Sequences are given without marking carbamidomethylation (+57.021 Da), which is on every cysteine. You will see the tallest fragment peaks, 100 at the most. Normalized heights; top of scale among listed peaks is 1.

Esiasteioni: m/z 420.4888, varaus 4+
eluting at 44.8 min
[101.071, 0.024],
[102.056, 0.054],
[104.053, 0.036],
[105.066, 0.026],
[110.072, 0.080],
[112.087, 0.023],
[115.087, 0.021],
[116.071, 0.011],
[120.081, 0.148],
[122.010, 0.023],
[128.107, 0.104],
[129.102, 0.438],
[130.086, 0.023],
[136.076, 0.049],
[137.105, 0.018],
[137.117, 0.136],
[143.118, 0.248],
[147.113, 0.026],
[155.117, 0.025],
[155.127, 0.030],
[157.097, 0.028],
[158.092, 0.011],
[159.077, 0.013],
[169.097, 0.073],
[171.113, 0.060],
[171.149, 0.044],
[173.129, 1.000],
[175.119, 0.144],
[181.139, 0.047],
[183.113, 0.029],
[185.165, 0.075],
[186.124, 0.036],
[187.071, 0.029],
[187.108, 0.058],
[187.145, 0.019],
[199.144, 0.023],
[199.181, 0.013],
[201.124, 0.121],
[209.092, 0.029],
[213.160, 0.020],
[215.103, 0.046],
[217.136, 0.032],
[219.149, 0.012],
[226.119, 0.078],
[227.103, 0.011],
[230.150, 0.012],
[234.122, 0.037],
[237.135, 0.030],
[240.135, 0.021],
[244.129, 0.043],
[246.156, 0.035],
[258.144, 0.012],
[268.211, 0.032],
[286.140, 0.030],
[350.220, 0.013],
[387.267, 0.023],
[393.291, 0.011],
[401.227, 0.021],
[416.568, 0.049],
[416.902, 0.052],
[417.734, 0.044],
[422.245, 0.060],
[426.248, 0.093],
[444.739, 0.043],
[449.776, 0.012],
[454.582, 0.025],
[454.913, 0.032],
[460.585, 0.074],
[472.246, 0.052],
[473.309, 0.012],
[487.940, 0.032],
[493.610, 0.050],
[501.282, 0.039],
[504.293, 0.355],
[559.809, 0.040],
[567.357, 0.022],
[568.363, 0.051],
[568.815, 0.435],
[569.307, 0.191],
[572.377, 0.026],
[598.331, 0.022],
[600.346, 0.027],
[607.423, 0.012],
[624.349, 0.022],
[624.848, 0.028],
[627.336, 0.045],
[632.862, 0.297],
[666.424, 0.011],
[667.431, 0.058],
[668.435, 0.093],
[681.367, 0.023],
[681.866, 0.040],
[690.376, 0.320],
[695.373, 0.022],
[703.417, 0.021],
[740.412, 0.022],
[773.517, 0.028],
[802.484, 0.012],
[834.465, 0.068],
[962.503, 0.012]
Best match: SIVDKEGVPRFYIR (99%)
Formula: C77H123N21O21; Precursor error: +3.5 ppm; Precursor neutral mass: 1677.926 Da; Residues whose order the peaks leave open: S1-I2, G7-V8, P9-R10, F11-I13
Explained peaks:
ion	m/z
E immonium	102.056
R-NH3 immonium	112.087
F immonium	120.081
int. GV-CO	129.102
Y immonium	136.076
int. GV	157.097
y1-NH3	158.092
int. EG-CO	159.077
a2	173.129
y1	175.119
b2-H2O	183.113
int. IV-CO	185.165
int. EG	187.071
int. VD-CO	187.108
b2	201.124
int. IV	213.160
int. VD	215.103
int. KE-CO	230.150
int. KE-H2O	240.135
int. DK	244.129
int. KE	258.144
int. EGV	286.140
int. PRF	401.227
y6-NH3^2	417.734
y10^3	422.245
y6^2	426.248
y11^3	460.585
y12^3	493.610
y8^2	504.293
y9-H2O^2	559.809
y9^2	568.815
y4	598.331
y10-NH3^2	624.349
y10-NH3^2 13C	624.848
y10^2	632.862
y11-H2O^2	681.367
y11-NH3^2	681.866
y11^2	690.376
y6-NH3	834.465

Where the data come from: In terms of species, the sample is from Homo sapiens. Enzyme: trypsin. Tandem mass spectra were obtained by HCD.